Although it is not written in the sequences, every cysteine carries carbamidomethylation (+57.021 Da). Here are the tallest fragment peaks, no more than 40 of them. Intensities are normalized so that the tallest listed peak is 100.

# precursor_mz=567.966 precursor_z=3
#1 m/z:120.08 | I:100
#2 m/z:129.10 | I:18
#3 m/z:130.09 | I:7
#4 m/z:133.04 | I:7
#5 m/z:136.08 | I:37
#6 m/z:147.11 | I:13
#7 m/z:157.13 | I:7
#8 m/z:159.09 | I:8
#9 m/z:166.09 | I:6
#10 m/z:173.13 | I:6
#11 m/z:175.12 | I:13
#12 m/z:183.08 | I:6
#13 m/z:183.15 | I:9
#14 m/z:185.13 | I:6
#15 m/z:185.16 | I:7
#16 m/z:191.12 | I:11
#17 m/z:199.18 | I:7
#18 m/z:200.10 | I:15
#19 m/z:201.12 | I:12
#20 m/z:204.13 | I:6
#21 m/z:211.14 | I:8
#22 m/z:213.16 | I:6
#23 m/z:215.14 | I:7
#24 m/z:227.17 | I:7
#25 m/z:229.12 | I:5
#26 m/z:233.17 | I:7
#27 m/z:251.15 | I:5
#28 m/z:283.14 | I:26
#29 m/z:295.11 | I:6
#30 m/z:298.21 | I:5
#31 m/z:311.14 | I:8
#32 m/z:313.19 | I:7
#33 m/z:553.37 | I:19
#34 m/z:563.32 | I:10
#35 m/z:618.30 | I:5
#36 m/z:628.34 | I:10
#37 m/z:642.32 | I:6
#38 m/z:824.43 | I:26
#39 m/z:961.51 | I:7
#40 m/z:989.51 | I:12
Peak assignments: [(120.08, "imm F"), (129.10, "y1-H2O"), (130.09, "y1-NH3"), (133.04, "imm C(cam)"), (147.11, "y1"), (183.08, "b2-NH3"), (200.10, "b2"), (313.19, "b3"), (553.37, "y5")]
Possible identities:
1. AQLVFMANNCPPLVK (0.90)
Chemical formula: C76H124N20O20S2; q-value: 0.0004; Source protein: Ribosomal protein L30 (GL50803_0014321, A8B5N7); Location: 43-57; Observed mass: 1700.876 Da; Residues the ladder does not order: A1-Q2, V4-C10, P11-V14

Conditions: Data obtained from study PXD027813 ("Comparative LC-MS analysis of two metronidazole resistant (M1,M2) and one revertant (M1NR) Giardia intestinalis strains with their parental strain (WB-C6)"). Species sampled: Giardia lamblia ATCC 50803. Sample details: material: trophozoite cells; medium: TYI-S-33; strain: WB-C6; genotype: parental, metronidazole sensitive. Protein digestion was performed with trypsin. Instrument: Q Exactive Plus (fragmentation by HCD).